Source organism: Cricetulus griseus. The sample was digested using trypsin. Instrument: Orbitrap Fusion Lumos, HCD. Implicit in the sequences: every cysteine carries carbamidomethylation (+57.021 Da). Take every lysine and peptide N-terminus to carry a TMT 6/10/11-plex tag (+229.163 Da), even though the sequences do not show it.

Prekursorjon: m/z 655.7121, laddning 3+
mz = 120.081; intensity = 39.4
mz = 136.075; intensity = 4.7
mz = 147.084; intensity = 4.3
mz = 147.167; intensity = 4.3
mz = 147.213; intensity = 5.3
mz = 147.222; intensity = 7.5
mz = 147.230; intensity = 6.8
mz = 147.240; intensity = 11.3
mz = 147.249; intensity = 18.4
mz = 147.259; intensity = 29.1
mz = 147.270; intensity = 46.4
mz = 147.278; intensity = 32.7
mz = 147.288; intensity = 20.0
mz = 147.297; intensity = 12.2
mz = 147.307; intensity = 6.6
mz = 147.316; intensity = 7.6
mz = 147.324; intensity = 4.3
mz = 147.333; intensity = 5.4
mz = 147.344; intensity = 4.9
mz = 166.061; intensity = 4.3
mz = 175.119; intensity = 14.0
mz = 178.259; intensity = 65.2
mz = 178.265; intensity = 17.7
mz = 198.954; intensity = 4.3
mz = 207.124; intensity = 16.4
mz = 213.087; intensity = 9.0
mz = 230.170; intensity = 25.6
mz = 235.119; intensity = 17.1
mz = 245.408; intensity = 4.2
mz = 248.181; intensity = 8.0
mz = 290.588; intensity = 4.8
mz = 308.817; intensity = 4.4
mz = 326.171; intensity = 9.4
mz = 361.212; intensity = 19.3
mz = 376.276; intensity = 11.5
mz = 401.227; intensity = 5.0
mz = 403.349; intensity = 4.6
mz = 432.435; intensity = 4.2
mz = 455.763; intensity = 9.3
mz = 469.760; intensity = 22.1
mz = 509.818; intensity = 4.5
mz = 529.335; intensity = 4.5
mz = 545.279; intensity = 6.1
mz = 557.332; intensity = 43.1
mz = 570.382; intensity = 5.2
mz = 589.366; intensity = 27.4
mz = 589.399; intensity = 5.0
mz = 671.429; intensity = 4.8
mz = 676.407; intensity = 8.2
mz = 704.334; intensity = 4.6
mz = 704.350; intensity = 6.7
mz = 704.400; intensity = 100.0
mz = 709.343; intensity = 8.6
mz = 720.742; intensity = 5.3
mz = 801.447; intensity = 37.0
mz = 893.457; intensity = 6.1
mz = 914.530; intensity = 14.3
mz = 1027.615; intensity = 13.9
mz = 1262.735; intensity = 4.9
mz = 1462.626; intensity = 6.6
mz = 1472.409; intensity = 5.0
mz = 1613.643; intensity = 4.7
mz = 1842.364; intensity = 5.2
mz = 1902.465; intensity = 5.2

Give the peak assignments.
y1 +R = 175.119, y5 = 589.366, y7++ +PD = 401.227, y8 +L = 914.530, y9 +L = 1027.615, b1 +M = 361.212, b3 +PV = 557.332, b4 +F = 704.400, b5 +P = 801.447, b6++ +H = 469.760, a3 = 529.335, a4 = 676.407, int LPD = 326.171, F immonium = 120.081, cleaved tag = 230.170

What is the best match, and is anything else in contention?
MPVFPHLLPDITVTR
Reliability: 99%